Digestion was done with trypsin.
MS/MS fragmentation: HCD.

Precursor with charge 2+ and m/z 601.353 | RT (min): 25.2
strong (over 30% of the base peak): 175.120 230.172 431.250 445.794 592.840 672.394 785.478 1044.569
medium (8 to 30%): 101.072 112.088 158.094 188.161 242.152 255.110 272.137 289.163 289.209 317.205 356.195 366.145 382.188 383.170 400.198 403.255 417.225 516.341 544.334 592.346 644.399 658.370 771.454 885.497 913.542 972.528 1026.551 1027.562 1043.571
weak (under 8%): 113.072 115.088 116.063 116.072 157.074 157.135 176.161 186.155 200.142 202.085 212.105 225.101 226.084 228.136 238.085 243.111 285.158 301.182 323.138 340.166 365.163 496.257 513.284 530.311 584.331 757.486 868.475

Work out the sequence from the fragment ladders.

The 2+ precursor at m/z 601.353 corresponds to a neutral mass of 1200.691 Da.

Beginning at water plus a proton (19.018), read the y ions from the C-terminus:
y1 175.120: +156.102 = R
y2 289.163: +114.043 = N
y3 417.225: +128.062 = Q
y4 530.311: +113.086 = L/I
y? 658.370: +128.059 = a gap that could be Q, or A + G
y? 771.454: +113.084 = L/I
y? 885.497: +114.043 = N
The whole peptide (MH+) lies 316.20 above the last y ion, matching S with the terminal +229.16

Starting from a proton (1.007), the b series reads from the N-terminus:
b1 317.205: +316.198 = S with the terminal +229.16
b2 431.250: +114.045 = N
b3 544.334: +113.084 = L/I
b? 672.394: +128.060 = a gap that could be Q, or A + G
b? 785.478: +113.084 = L/I
b? 913.542: +128.064 = Q
Subtract the last b ion from the whole peptide (MH+, less water): 270.15 = a gap that could be N + R

Partial sequence: (tmt)-SNL[gap 128.060]LQNR. L is written for L/I.

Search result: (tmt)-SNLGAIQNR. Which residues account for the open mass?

GA weighs 128.059, for the gap of 128.060.
The peptide's calculated mass is 1200.678 Da.

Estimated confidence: 99%
Peak labels: immonium Q at 101.072 | immonium R-NH3 at 112.088 | y1-NH3 at 158.094 | y1 at 175.120 | int NL-CO at 200.142 | int NL at 228.136 | whole tag at 230.172 | int IQ at 242.152 | int QN at 243.111 | y2-NH3 at 272.137 | int NLG at 285.158 | y2 at 289.163 | a1 at 289.209 | b1 at 317.205 | int IQN at 356.195 | y3-NH3 at 400.198 | a2 at 403.255 | y3 at 417.225 | b2 at 431.250 | y4-NH3 at 513.284 | a3 at 516.341 | y4 at 530.311 | b3 at 544.334 | b4-NH3 at 584.331 | precursor-H2O++ at 592.346 | precursor-NH3++ at 592.840 | a5 at 644.399 | y6 at 658.370 | b5 at 672.394 | a6 at 757.486 | y7 at 771.454 | b6 at 785.478 | y8-NH3 at 868.475 | y8 at 885.497 | b7 at 913.542